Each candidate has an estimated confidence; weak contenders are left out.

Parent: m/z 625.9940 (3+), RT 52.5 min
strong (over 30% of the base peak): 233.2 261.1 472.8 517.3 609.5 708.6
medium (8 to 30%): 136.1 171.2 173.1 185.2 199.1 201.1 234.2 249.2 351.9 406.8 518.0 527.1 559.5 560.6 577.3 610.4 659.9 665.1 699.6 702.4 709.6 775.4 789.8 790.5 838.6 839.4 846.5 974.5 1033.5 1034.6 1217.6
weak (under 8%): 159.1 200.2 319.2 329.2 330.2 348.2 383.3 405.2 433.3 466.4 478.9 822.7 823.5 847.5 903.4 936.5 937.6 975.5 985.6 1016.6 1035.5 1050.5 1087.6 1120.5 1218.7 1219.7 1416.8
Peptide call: LSPYPTPSPPHPLYPGR
How sure: 99%
Mods: none
Chemical formula: C89H130N22O23
Share of listed intensity explained: 54%
Cleavages seen: 10 of 16
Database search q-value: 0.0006
Protein match: Tight junction-associated protein 1 (Tjap1, Q9DCD5)
Residues: 308-324
Taxon: Mus musculus
Precursor neutral mass: 1874.960 Da
Residues the ladder does not order: L1-S2, P10-H11, P12-Y14, P15-R17
Explained peaks:
ion	m/z
imm Y	136.1
a2	173.1
b2	201.1
y3	329.2
y6(2+)	351.9
y11(3+)	406.8
a4	433.3
y13(3+)	472.8
y9(2+)	517.3
y14(3+)	527.1
y15(3+)	559.5
y11(2+)	609.5
y12(2+)	659.9
y13-H2O(2+)	699.6
y6	702.4
y13(2+)	708.6
y14(2+)	789.8
y15(2+)	838.6
y8	936.5
y9-NH3	1016.6
y9	1033.5
y9+i	1034.6
y10	1120.5
y11	1217.6
y11+i	1218.7

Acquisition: Source organism: Mus musculus. Experimental condition: strain: Swiss; material: brain synaptic membrane fraction; time: postnatal day 15. Protease: trypsin. Peptides were fragmented with HCD and the spectra were recorded on Orbitrap Fusion. Fragment masses are of low resolution, good to about 0.5 m/z.